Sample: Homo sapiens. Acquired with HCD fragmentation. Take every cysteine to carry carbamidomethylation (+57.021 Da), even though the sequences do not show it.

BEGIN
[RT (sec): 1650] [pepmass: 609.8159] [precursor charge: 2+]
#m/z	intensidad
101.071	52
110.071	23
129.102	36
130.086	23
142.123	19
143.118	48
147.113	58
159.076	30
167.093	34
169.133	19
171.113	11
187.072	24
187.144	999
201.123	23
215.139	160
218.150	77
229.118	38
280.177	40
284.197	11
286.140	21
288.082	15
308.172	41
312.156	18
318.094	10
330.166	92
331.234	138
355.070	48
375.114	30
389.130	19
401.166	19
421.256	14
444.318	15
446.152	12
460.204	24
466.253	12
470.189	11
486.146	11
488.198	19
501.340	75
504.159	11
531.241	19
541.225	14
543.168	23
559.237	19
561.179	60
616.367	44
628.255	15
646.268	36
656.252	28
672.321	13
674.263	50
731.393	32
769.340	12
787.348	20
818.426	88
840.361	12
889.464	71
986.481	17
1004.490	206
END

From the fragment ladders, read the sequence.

Precursor (2+) at m/z 609.8159: neutral mass 1217.617 Da.

y ions: C-terminus first, starting mass water plus a proton (19.018):
y1 147.113: +128.095 = K
y2 218.150: +71.037 = A
y3 331.234: +113.084 = L/I
y4 444.318: +113.084 = L/I
y5 501.340: +57.022 = G
y6 616.367: +115.027 = D
y7 731.393: +115.026 = D
y8 818.426: +87.033 = S
y9 889.464: +71.038 = A
y10 1004.490: +115.026 = D
From the last y ion to the whole peptide (MH+): 214.13 = a gap that may be L/I + T (this step gives no order)

b series from the N-terminal end, starting value H+ (1.007):
b2 215.139: +214.132 = a gap that may be L/I + T (this step gives no order)
b3 330.166: +115.027 = D

That gives [gap 214.132]DASDDGLLAK; these steps do not settle the rest. Read L as L or I.

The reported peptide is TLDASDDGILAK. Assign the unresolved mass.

214.132 = TL (calculated 214.132)
Peptide mass: 1217.614 Da (calculated).

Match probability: 99%
Peak labels: {"y1-H2O+": 129.102, "y1-NH3+": 130.086, "internal GI-CO": 143.118, "y1+": 147.113, "internal AS": 159.076, "internal GI": 171.113, "internal DA": 187.072, "a2+": 187.144, "y2-NH3+": 201.123, "b2+": 215.139, "y2+": 218.150, "internal LD": 229.118, "internal GIL": 284.197, "internal DGI": 286.140, "internal DDG": 288.082, "b3-H2O+": 312.156, "internal SDD": 318.094, "b3+": 330.166, "y3+": 331.234, "internal SDDG": 375.114, "internal DASD": 389.130, "internal DDGI": 401.166, "y4+": 444.318, "y5+": 501.340, "y6+": 616.367, "y7+": 731.393, "y8+": 818.426, "y9+": 889.464, "y10-H2O+": 986.481, "y10+": 1004.490}